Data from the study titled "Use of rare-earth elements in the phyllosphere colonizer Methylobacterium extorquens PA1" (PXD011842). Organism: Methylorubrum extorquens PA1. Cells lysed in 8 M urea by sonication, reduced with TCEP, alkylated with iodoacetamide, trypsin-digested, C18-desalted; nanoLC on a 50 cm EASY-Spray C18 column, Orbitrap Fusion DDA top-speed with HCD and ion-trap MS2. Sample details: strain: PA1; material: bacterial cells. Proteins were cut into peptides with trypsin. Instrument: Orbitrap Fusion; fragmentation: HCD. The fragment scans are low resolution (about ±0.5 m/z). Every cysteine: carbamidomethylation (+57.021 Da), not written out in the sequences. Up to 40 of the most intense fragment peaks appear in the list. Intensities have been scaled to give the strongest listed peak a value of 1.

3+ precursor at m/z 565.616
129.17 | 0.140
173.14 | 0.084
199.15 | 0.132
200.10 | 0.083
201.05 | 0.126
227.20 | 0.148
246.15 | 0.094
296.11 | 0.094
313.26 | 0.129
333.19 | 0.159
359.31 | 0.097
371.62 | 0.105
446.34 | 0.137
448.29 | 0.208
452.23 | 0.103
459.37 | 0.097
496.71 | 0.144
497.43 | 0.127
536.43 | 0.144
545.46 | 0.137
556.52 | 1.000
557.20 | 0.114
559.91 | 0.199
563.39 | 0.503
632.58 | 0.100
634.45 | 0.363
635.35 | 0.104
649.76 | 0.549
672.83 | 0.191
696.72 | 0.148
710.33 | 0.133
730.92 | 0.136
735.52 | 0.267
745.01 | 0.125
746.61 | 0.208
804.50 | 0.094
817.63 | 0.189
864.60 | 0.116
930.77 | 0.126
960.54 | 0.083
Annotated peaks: 333.19 [y3] | 448.29 [y4] | 459.37 [y9-H2O 2+] | 559.91 [parent-H2O 3+] | 563.39 [y5] | 634.45 [y6] | 635.35 [y6 M+1] | 710.33 [y14 2+] | 735.52 [y7] | 864.60 [y8] | 960.54 [b9]
Candidate peptides:
1. FKVNVTAAETADDASR (confidence 90%)
Modified residues: none
Matched intensity: 31%
Backbone bonds with an ion: 7 of 15
Precursor neutral mass: 1693.826 Da